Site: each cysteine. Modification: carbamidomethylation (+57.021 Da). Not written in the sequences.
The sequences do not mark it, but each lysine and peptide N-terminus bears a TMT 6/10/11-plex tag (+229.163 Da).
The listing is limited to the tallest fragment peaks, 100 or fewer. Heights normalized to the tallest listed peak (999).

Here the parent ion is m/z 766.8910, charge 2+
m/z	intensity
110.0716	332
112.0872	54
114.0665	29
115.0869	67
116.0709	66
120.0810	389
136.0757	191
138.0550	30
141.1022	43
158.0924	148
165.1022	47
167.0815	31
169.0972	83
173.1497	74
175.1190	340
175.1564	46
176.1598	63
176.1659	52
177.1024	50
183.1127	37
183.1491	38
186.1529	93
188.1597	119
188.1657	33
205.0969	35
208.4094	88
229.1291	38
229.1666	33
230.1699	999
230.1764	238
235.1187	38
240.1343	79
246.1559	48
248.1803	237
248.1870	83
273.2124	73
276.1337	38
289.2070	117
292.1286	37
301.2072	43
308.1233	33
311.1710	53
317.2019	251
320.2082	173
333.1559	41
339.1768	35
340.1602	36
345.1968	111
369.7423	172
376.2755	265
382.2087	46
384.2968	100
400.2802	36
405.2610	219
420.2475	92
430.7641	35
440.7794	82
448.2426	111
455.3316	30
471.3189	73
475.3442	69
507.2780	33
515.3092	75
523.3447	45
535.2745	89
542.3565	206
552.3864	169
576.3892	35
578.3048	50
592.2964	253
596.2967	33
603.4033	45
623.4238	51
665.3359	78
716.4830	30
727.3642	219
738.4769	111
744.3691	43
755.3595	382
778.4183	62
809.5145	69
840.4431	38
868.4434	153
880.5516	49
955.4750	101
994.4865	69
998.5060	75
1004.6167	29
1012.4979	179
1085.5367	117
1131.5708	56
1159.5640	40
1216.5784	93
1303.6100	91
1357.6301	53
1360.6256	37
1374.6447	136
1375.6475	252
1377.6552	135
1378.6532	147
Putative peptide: SMSGYLSGFQAR - very high
Modified residues: only the fixed ones
Calculated mass: 1531.7656 Da
Explained intensity: 47%
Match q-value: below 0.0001
Organism: Homo sapiens
Measured neutral mass: 1531.767 Da
Stretches of unproven order: none
Matched peaks:
mz,ion
112.0872,imm(R-NH3)
120.0810,imm(F)
136.0757,imm(Y)
158.0924,y1-NH3
175.1190,y1
229.1291,y2-NH3
230.1699,tag ion
246.1559,y2
289.2070,a1
292.1286,internal-SGF
308.1233,internal-SGY
317.2019,b1
333.1559,internal-GFQ
420.2475,a2
448.2426,b2
507.2780,a3
535.2745,b3
578.3048,y5
592.2964,b4
665.3359,y6
727.3642,a5
755.3595,b5
778.4183,y7
840.4431,a6
868.4434,b6
955.4750,b7
994.4865,b8-H2O
998.5060,y9
1012.4979,b8
1085.5367,y10
1131.5708,a9
1159.5640,b9
1216.5784,y11

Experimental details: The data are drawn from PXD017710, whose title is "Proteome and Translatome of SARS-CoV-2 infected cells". Sample source (organism): Homo sapiens. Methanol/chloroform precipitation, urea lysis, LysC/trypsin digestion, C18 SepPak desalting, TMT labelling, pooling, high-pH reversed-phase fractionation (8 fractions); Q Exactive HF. Conditions of this sample: run type: fraction series; material: cells; fraction: 6. The peptides come from proteins digested with trypsin. Fragmentation: HCD; instrument: Q Exactive HF.